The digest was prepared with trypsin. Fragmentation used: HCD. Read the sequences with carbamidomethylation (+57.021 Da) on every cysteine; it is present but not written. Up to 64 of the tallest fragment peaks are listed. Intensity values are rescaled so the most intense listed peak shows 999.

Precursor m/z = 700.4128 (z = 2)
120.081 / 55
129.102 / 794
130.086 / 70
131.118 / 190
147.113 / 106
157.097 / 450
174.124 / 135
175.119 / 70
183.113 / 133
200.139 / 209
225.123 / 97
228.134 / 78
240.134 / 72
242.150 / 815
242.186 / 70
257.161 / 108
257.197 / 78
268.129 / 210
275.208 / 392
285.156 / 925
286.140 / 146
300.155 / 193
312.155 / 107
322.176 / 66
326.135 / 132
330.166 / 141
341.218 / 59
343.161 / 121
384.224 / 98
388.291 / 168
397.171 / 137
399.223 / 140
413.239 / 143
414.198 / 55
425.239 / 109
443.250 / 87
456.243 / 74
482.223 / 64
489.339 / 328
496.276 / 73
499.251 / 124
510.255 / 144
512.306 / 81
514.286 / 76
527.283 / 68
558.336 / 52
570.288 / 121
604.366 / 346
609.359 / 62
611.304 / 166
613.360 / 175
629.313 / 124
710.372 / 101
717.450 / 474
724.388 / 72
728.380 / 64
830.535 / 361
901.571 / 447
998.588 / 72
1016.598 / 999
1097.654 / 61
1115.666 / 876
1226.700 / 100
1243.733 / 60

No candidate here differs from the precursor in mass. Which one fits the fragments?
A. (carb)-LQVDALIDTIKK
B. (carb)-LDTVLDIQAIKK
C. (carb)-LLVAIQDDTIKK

Option A. Compare the matched b and y ions: 17 for A, 5 for B and 7 for C.

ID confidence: very strong
Explained peaks: 129.102 (a1); 130.086 (y1-NH3); 147.113 (y1); 157.097 (b1); 200.139 (int. QV-CO); 228.134 (int. QV); 242.186 (int. IK); 257.161 (a2); 257.197 (y2-H2O); 268.129 (b2-NH3); 275.208 (y2); 285.156 (b2); 286.140 (int. VDA); 300.155 (int. DAL); 312.155 (int. IDT-H2O); 330.166 (int. IDT); 343.161 (int. QVD); 384.224 (b3); 388.291 (y3); 399.223 (int. VDAL); 413.239 (int. DALI); 414.198 (int. QVDA); 443.250 (int. LIDT); 482.223 (b4-NH3); 489.339 (y4); 499.251 (b4); 558.336 (y10++); 570.288 (b5); 604.366 (y5); 613.360 (y11-H2O++); 717.450 (y6); 830.535 (y7); 901.571 (y8); 998.588 (y9-H2O); 1016.598 (y9); 1097.654 (y10-H2O); 1115.666 (y10); 1226.700 (y11-NH3); 1243.733 (y11)